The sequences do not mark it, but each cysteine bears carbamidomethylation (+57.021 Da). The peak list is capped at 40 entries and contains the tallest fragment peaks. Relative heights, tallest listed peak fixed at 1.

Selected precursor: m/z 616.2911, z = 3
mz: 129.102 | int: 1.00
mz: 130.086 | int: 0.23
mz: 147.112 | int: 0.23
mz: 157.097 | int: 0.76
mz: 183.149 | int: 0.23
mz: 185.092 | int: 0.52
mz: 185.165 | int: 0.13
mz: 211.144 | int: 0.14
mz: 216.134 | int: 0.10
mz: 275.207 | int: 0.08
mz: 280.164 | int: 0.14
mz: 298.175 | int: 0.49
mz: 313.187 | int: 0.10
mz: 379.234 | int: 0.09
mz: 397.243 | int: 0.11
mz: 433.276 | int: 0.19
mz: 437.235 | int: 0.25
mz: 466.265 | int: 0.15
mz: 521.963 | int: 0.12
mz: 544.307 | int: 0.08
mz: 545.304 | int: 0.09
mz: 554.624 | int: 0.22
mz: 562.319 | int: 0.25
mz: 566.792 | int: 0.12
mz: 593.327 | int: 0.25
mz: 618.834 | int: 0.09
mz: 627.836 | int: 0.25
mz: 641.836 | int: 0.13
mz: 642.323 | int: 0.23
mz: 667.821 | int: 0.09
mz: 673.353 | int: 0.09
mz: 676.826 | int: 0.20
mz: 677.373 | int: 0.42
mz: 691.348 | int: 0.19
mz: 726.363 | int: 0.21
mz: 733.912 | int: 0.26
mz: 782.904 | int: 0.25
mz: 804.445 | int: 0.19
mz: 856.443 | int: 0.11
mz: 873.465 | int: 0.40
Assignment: SPLVS[Phospho]PSKS[Phospho]LEEGTKK, almost certain
Modifications: phosphorylation on S5 and phosphorylation on S9; Calculated monoisotopic mass: 1845.8526 Da; Source protein: Adducin 2 (ADD2, F7CGX1); Taxon: Macaca mulatta
Annotation: y1 (147.112), y2 (275.207), y4 (433.276), y5 (562.319), y7 (804.445), b2 (185.092), b3 (298.175), b4 (397.243), y1-H2O (129.102), y1-NH3 (130.086), y5-H2O (544.307), y6-H2O (673.353), y8-H3PO4 (873.465), y8-H3PO4²⁺ (437.235), y11-H3PO4²⁺ (593.327), y12-H3PO4²⁺ (676.826), y13-H3PO4²⁺ (726.363), y14-H3PO4²⁺ (782.904), b3-H2O (280.164), b4-H2O (379.234), b5-H3PO4 (466.265), a2 (157.097), internal PL-CO (183.149), internal PL (211.144), internal SK (216.134), internal PSK (313.187)

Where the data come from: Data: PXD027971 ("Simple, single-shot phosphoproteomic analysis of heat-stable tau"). Species listed for the study: Macaca mulatta and Rattus norvegicus. The sample: material: dorsolateral prefrontal cortex; time: 7 years of age; age group: young; extract: heat-stable fraction, TiO2 phosphopeptide enrichment. The protease here was trypsin. Measured on Q Exactive.